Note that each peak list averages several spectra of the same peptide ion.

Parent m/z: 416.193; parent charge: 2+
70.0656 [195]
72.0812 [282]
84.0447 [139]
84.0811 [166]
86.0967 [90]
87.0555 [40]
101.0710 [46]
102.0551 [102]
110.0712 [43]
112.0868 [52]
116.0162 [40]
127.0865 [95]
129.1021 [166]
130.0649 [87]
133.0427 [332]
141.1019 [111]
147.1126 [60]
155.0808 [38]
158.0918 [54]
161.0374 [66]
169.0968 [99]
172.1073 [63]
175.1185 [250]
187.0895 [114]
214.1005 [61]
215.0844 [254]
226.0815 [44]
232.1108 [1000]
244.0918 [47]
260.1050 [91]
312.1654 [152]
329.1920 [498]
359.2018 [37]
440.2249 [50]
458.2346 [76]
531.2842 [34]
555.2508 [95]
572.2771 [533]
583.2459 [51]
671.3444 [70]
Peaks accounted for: 232.1108: a2, 572.2771: y5, 329.1920: y3, 133.0427: a1, 72.0812: V immonium, 175.1185: y1, 70.0656: P immonium, 312.1654: y3-NH3, 84.0447: E-H2O immonium, 102.0551: E immonium, 555.2508: y5-NH3, 127.0865: internal-PG-CO, 260.1050: b2, 458.2346: y4, 671.3444: y6, 158.0918: y1-NH3, 112.0868: R-NH3 immonium, 440.2249: y4-H2O, 244.0918: internal-NE, 226.0815: internal-NE-H2O, 87.0555: N immonium, 155.0808: internal-PG
Proposed peptides:
1. C[Carbamidomethyl]VNEPGR | near certain, 99%
PTMs: carbamidomethylation on C1; Elemental formula: C32H54N12O12S; From protein: EGF-containing fibulin-like extracellular matrix protein 2 (Efemp2, Q9WVJ9)

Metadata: The sample derives from Mus musculus. Note that fragmentation was by HCD.